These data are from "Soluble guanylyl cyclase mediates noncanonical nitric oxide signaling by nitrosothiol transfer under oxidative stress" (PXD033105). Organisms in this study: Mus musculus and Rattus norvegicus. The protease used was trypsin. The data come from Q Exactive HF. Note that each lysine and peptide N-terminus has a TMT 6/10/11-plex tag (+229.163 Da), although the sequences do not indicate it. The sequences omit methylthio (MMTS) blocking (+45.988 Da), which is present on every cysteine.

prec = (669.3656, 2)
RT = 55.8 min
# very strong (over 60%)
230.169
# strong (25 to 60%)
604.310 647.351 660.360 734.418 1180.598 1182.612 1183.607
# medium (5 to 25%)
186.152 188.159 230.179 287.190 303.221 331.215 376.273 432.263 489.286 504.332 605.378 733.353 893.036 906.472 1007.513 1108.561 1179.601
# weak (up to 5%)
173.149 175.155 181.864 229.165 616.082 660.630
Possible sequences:
1. TTGDETGAK (99%)
PTMs: only the fixed ones
Elemental formula: C50[13C]8H98N12[15N]2O21
Precursor mass error: -5.5 ppm
Bonds covered: 7 of 8
Neutral mass: 1336.717 Da
Stretches of unproven order: G7-A8
Fragment matches:
376.273: y1
504.332: y3
605.378: y4
734.418: y5
906.472: y7
1007.513: y8
331.215: b1
432.263: b2
489.286: b3
604.310: b4
733.353: b5
303.221: a1
660.360: precursor-H2O++
230.169: cleaved tag